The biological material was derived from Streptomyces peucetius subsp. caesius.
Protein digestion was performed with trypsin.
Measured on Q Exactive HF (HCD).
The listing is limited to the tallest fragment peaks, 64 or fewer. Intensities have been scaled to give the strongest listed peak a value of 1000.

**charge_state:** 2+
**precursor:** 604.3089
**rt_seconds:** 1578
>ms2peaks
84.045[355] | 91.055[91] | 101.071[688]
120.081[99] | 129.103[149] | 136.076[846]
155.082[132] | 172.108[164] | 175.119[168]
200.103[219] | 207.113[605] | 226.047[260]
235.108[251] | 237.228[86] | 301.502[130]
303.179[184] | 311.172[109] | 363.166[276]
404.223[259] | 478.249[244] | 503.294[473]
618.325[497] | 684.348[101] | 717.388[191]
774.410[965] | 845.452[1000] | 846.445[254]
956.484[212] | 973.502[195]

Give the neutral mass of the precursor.
1206.603 Da, calculated as (m/z − 1.00728) × 2.

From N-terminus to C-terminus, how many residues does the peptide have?
Length: 12 residues.

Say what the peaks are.
175.119: y1 +R, 303.179: y3 +GA, 404.223: y4 +T, 503.294: y5 +V, 618.325: y6 +D, 717.388: y7 +V, 774.410: y8 +G, 845.452: y9 +A, 973.502: y10 +Q, 235.108: b2 +YA, 363.166: b3 +Q, 956.484: y10-NH3, 478.249: y10-H2O(2+), 207.113: a2, 172.108: int(AQ-CO), 200.103: int(AQ), 84.045: Imm-Q-NH3, 101.071: Imm-Q, 136.076: Imm-Y

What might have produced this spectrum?
1. YAQAGVDVTGAR - very high

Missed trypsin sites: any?
There are none.

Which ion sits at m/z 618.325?
Assignment for m/z 618.325: y6, i.e. the last 6 residues (DVTGAR), charge 1+.